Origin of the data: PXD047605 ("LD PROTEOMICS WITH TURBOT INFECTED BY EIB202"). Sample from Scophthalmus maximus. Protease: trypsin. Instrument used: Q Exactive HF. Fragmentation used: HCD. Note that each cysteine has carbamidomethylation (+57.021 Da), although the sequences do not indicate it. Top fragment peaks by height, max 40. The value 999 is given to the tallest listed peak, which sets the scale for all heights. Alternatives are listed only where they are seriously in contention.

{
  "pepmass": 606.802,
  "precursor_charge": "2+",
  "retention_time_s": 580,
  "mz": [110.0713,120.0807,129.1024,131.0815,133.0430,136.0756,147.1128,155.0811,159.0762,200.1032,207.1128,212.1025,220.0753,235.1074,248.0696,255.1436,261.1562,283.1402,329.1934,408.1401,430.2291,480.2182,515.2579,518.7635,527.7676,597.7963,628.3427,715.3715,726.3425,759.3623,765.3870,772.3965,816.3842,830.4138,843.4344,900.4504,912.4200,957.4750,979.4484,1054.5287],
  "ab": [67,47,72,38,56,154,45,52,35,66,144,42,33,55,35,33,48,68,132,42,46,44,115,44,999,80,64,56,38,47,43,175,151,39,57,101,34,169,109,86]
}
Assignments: 329.1934 (y3+), 515.2579 (y5+), 628.3427 (y6+), 715.3715 (y7+), 772.3965 (y8+), 843.4344 (y9+), 900.4504 (y10+), 957.4750 (y11+), 1054.5287 (y12+), 527.7676 (y12++), 159.0762 (b2+), 518.7635 (y12-H2O++), 480.2182 (b7-H2O+), 131.0815 (a2+), 597.7963 (p-H2O++), 155.0811 (internal PG), 212.1025 (internal PGG), 283.1402 (internal PGGA)
Sequence: GTPGGAGSLGEPGR (confidence 0.99)
Elemental formula: C49H81N17O19; Backbone bonds with an ion: 9 of 13; Protein: Collagen, type I, alpha 2 (COL1A2, A0A8D3AQV8); Residues: 791-804; Organism: Scophthalmus maximus